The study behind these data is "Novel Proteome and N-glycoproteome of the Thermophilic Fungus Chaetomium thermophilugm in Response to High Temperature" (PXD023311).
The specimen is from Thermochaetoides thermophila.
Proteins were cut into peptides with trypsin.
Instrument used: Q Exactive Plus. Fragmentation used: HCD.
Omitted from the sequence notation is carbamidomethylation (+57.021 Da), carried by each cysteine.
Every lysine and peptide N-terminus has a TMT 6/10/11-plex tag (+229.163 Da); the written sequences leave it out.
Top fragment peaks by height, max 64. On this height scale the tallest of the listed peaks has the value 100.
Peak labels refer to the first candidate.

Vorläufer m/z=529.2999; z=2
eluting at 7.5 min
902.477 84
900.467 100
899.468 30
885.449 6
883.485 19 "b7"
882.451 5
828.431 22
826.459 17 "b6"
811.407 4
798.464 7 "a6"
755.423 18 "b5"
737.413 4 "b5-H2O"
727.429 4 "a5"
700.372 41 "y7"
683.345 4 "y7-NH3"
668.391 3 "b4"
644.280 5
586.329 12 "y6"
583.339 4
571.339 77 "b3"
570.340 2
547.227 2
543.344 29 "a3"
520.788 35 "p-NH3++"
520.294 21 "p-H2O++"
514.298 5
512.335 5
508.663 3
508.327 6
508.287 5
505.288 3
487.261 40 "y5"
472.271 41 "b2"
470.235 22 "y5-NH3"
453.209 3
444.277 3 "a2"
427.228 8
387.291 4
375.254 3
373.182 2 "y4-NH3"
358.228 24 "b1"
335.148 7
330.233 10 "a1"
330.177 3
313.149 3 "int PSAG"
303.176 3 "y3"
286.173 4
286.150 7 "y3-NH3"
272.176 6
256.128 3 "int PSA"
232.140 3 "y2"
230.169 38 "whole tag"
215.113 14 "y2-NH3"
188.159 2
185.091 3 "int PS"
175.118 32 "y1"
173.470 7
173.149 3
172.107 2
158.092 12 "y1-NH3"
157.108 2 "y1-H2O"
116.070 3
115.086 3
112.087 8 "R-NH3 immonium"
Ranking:
* QNVPSAGR | 99%
Elemental formula: C41[13C]4H77N14[15N]O14
Calculated monoisotopic mass: 1056.5879 Da
Precursor error: -2.5 ppm
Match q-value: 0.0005
Source protein: Putative vesicle transport V-snare protein (CTHT_0060490, G0SF19)
Location: 69-76
Observed mass: 1056.585 Da
Order taken from the database: none